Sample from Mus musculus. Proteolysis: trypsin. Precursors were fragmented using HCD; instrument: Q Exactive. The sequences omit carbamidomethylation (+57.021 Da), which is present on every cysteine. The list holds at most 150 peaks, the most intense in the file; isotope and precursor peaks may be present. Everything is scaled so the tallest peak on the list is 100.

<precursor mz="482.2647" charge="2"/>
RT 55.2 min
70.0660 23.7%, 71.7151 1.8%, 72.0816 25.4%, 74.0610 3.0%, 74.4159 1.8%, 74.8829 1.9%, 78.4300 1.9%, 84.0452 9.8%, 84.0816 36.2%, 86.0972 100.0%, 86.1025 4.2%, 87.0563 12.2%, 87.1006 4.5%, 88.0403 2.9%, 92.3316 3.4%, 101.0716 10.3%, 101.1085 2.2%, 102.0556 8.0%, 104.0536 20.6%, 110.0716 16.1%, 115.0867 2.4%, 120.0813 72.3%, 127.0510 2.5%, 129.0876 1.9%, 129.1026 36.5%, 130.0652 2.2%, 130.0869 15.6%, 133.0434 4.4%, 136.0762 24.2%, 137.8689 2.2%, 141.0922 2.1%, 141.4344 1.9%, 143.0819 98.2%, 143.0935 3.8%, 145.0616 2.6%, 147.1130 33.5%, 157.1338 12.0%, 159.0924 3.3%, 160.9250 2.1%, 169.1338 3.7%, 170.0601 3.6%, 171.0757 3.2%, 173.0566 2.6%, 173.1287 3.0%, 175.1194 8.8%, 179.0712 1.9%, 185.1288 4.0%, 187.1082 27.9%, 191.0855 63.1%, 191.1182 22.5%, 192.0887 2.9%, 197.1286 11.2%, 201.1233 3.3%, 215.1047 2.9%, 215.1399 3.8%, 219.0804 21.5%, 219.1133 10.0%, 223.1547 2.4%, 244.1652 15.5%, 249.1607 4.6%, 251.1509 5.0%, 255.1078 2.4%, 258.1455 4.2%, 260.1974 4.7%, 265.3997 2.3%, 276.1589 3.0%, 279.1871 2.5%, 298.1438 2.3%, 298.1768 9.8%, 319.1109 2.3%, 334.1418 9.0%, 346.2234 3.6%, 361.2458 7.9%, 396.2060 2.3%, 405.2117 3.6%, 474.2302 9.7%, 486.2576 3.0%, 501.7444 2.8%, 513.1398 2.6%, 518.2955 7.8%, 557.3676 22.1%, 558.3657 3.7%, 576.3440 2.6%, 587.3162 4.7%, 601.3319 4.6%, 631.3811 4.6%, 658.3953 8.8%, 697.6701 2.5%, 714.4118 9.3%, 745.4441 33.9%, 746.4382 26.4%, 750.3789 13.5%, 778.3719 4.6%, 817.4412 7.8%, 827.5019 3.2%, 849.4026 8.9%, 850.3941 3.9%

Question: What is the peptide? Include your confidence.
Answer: {"SMSTPVTLK": "95%"}

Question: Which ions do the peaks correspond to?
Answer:
- imm L/I, 86.0972
- a2, 191.0855
- y1-H2O, 129.1026
- imm K-NH3, 84.0816
- y7, 745.4441
- y1, 147.1130
- imm V, 72.0816
- imm P, 70.0660
- y5, 557.3676
- b2, 219.0804
- imm M, 104.0536
- y1-NH3, 130.0869
- int TPV, 298.1768
- y3, 361.2458
- y2, 260.1974
- imm L/I+i, 87.1006
- y5+i, 558.3657
- imm T, 74.0610
- a2+i, 192.0887
- y5(2+), 279.1871
- imm K, 101.1085

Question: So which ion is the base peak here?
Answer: m/z 86.0972, ion imm L/I, the immonium ion of leucine or isoleucine.